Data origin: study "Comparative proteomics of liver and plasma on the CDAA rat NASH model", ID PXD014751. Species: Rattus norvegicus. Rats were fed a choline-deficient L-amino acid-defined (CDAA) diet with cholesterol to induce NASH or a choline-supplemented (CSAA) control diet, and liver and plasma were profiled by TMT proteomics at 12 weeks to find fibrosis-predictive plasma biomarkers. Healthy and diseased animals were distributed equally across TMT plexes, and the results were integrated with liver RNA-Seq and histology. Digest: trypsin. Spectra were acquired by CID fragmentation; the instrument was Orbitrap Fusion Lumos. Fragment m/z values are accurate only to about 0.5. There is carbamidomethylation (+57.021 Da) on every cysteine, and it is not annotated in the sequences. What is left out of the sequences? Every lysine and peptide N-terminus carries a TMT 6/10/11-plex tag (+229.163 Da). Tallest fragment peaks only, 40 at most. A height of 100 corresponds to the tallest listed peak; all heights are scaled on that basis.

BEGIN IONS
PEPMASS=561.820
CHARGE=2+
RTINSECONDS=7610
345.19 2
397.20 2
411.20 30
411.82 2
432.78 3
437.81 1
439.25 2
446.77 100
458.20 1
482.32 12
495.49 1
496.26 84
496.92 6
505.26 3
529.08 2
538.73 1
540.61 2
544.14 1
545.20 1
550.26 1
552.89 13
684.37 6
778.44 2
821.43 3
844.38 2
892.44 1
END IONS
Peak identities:
345.19  b1
411.20  b5^2
446.77  b6^2
496.26  b7^2
552.89  prec-18^2
684.37  b4
821.43  b5
892.44  b6
Ranked matches:
* DLPEHAVL (0.99)
Modified residues: only the fixed ones
Formula: C48[13C]4H84N11[15N]O15
Matched intensity: 84%
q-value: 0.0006
Protein: Heterogeneous nuclear ribonucleoprotein U (Hnrnpu, Q6IMY8)
Position in protein: 601-608
Cleavage: one end was not made by the enzyme